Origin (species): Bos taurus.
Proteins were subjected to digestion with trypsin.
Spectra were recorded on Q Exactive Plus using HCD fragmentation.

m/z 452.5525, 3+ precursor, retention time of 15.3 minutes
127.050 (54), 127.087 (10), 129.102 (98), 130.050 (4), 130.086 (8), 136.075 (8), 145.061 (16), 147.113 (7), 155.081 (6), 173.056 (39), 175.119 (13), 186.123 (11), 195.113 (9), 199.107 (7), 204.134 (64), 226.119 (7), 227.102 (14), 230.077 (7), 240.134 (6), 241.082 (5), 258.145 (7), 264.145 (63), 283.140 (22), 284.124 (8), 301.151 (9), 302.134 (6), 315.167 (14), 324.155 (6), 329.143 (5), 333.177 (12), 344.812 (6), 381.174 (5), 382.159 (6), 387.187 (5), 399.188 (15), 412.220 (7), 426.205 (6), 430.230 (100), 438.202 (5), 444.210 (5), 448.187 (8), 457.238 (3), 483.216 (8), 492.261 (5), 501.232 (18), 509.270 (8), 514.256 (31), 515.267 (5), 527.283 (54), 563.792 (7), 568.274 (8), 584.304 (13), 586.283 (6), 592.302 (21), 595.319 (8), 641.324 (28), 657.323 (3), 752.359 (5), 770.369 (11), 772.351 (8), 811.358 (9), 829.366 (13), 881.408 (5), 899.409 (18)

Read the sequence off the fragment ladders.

Neutral precursor mass: 1354.636 Da, from m/z 452.5525 at charge 3+.

y series read C-terminus first; origin at water plus a proton (19.018):
y1 147.113: +128.095 = K
y2 204.134: +57.021 = G
y3 333.177: +129.043 = E
y4 430.230: +97.053 = P
y5 527.283: +97.053 = P
y6 584.304: +57.021 = G
y7 641.324: +57.020 = G
y8 770.369: +129.045 = E
y9 899.409: +129.040 = E
Delta (MH+ - last y): 456.23 = an unread stretch

Reading the b ions from the N-terminus, with a proton (1.007) as the start:
b2 173.056: +172.049 = a gap that could be D + G
b3 230.077: +57.021 = G
b4 329.143: +99.066 = V
b5 457.238: +128.095 = K
b6 586.283: +129.045 = E
b 772.351: +186.068 = a gap that could be W, or A + D, or E + G
b 829.366: +57.015 = G

So far the sequence reads {172.049}GVKEEGGPPEGK, with masses in place of the unread parts.

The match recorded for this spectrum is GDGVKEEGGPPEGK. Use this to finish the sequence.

Gap 172.049 -> GD (172.048)
Calculated mass 1354.636 Da; observed 1354.636 Da.

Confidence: confident
Peak assignments: {"127.087": "int(GP-CO)", "129.102": "y1-H2O+", "130.086": "y1-NH3+", "145.061": "a2+", "147.113": "y1+", "155.081": "int(GP)", "173.056": "b2+", "186.123": "y2-H2O+", "195.113": "int(PP)", "199.107": "int(PE-CO)", "204.134": "y2+", "227.102": "int(PE)", "230.077": "b3+", "240.134": "int(KE-H2O)", "258.145": "int(KE)", "264.145": "y5++", "284.124": "int(PEG)", "301.151": "a4+", "315.167": "y3-H2O+", "324.155": "int(PPE)", "329.143": "b4+", "333.177": "y3+", "381.174": "int(GPPE)", "387.187": "int(KEE)", "412.220": "y4-H2O+", "430.230": "y4+", "444.210": "int(KEEG)", "457.238": "b5+", "509.270": "y5-H2O+", "514.256": "y10++", "527.283": "y5+", "563.792": "y11++", "568.274": "b6-H2O+", "584.304": "y6+", "586.283": "b6+", "592.302": "y12++", "641.324": "y7+", "752.359": "y8-H2O+", "770.369": "y8+", "772.351": "b8+", "811.358": "b9-H2O+", "829.366": "b9+", "881.408": "y9-H2O+", "899.409": "y9+"}